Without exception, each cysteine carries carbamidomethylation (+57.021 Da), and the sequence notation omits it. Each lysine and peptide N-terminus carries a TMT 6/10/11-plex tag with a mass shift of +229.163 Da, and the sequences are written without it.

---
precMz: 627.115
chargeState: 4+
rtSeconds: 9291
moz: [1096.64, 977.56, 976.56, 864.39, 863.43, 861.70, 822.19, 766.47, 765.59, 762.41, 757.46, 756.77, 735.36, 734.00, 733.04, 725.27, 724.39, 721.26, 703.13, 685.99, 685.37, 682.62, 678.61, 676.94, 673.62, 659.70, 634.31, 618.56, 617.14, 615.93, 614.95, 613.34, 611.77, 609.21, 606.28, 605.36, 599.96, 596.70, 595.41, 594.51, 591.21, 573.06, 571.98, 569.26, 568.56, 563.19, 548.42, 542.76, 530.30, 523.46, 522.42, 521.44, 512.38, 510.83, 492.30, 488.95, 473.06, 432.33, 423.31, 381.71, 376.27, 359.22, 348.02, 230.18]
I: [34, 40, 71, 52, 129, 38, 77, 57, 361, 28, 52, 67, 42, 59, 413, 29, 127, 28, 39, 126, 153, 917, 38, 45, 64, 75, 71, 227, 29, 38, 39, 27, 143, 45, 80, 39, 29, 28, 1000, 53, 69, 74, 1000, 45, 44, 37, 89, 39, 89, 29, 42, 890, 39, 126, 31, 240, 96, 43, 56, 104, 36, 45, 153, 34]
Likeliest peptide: FSVATQICNITPGKGPK - firm, 99%
Modifications: only the fixed ones
Formula: C104[13C]12H192N25[15N]3O30S
Monoisotopic mass: 2504.4394 Da
Explained intensity: 59%
Cleavages seen: 10 of 16
Observed mass: 2504.431 Da
Annotated peaks: y1 = 376.27, y3 = 530.30, y5(2+) = 473.06, y6(2+) = 521.44, y7(2+) = 571.98, y9(2+) = 685.37, y10(2+) = 765.59, y10(3+) = 510.83, y11(2+) = 822.19, y11(3+) = 548.42, b4 = 634.31, b5 = 735.36, b6 = 863.43, b7 = 976.56, b7(2+) = 488.95, b10(2+) = 682.62, b11(2+) = 733.04, y1-17 = 359.22, a4 = 606.28, b6 M+1 = 864.39, b7 M+1 = 977.56

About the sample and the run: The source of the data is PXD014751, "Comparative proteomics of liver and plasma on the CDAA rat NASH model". Source species: Rattus norvegicus. The sample: strain: Han Wistar (RjHan:WI); time: 12 weeks on diet; diet: CDAA and CSAA animals mixed in one TMT plex. Digestion was done with trypsin. The peptide ions were fragmented by CID; the mass spectrometer was Orbitrap Fusion Lumos. Fragment tolerance: 0.5 m/z.